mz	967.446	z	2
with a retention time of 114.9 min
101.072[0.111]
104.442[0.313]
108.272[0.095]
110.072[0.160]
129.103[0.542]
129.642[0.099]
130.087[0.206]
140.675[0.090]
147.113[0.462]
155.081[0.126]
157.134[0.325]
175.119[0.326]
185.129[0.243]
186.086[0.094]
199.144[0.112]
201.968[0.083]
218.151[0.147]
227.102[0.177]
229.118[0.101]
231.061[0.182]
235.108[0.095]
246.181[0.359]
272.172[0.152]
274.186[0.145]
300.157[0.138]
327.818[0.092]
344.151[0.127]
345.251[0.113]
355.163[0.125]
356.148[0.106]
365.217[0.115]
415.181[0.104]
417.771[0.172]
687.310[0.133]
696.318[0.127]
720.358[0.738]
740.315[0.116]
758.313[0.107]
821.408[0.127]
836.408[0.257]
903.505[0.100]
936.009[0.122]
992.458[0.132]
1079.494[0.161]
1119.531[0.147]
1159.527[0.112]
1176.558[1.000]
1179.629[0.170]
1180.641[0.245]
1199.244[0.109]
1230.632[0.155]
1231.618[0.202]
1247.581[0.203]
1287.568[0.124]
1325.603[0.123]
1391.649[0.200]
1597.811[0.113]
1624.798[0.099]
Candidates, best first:
1) ALDDQGSAPSGNTPEEFAK 0.99
Theoretical neutral mass: 1932.8701 Da
Cleavages seen: 13 of 18
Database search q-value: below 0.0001
Organism: Bordetella bronchiseptica
Residues the ladder does not order: A1-L2, G6-S7, G11-N12, P14-E16
Peaks accounted for:
| m/z | ion |
|---|---|
| 101.072 | imm Q |
| 129.103 | y(1)-H2O |
| 130.087 | y(1)-NH3 |
| 147.113 | y(1) |
| 157.134 | a(2) |
| 185.129 | b(2) |
| 186.086 | QG internal |
| 218.151 | y(2) |
| 227.102 | PE internal |
| 229.118 | LD internal |
| 231.061 | DD internal |
| 300.157 | b(3) |
| 356.148 | PEE internal |
| 365.217 | y(3) |
| 415.181 | b(4) |
| 687.310 | y(14)-H2O++ |
| 696.318 | y(14)++ |
| 720.358 | y(6) |
| 740.315 | b(8)-H2O |
| 821.408 | y(7) |
| 992.458 | y(9) |
| 1079.494 | y(10) |
| 1159.527 | y(11)-NH3 |
| 1176.558 | y(11) |
| 1247.581 | y(12) |
| 1391.649 | y(14) |

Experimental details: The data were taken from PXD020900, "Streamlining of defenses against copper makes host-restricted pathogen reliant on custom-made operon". The sample was sourced from Bordetella bronchiseptica. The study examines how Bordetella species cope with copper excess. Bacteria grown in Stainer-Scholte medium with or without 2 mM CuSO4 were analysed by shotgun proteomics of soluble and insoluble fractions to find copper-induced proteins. The sample: material: cells; medium: Stainer-Scholte medium. Protease: trypsin. Mass spectrometer: Q Exactive.